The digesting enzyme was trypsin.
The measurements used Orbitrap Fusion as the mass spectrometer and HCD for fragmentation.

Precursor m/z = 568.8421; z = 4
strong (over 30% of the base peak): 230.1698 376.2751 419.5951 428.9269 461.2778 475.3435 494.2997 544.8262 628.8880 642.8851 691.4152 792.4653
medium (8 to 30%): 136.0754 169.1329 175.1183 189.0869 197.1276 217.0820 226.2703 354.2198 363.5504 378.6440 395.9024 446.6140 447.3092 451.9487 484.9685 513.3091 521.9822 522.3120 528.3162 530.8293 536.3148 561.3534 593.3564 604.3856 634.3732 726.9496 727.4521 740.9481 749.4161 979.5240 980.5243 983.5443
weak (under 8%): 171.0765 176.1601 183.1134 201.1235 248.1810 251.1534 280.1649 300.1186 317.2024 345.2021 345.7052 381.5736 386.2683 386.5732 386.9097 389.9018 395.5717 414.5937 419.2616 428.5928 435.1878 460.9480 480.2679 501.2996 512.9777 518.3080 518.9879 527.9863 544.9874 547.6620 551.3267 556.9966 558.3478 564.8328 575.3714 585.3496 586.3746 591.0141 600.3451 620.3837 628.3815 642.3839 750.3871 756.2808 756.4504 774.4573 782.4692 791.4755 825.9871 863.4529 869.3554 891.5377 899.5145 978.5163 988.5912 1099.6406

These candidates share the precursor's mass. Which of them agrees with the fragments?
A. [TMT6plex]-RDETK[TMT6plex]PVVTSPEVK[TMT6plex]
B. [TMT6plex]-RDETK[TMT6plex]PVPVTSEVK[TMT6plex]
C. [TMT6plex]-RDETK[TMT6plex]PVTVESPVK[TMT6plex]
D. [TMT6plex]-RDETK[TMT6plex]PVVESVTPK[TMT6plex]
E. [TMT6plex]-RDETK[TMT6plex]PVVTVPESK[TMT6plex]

B
Ion matches (b and y): 15 for A, 23 for B, 13 for C, 11 for D and 13 for E.

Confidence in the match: near certain, 99%
Matched peaks: 169.1329 -> PV-CO internal, 171.0765 -> TS-H2O internal, 183.1134 -> VT-H2O internal, 189.0869 -> TS internal, 197.1276 -> PV internal, 201.1235 -> VT internal, 217.0820 -> SE internal, 230.1698 -> whole tag, 251.1534 -> b2^2, 363.5504 -> b5^3, 376.2751 -> y1, 386.2683 -> b1, 395.9024 -> b6^3, 428.9269 -> b7^3, 461.2778 -> b8^3, 475.3435 -> y2, 494.2997 -> b9^3, 501.2996 -> b2, 527.9863 -> b10^3, 528.3162 -> b10^3 13C, 536.3148 -> b5-NH3^2, 544.8262 -> b5^2, 556.9966 -> b11^3, 586.3746 -> y3-H2O, 593.3564 -> b6^2, 604.3856 -> y3, 634.3732 -> b7-NH3^2, 642.8851 -> b7^2, 691.4152 -> y4, 740.9481 -> b9^2, 774.4573 -> y5-H2O, 782.4692 -> b10-H2O^2, 791.4755 -> b10^2, 792.4653 -> y5, 825.9871 -> b11-H2O^2, 891.5377 -> y6, 899.5145 -> b12^2, 988.5912 -> y7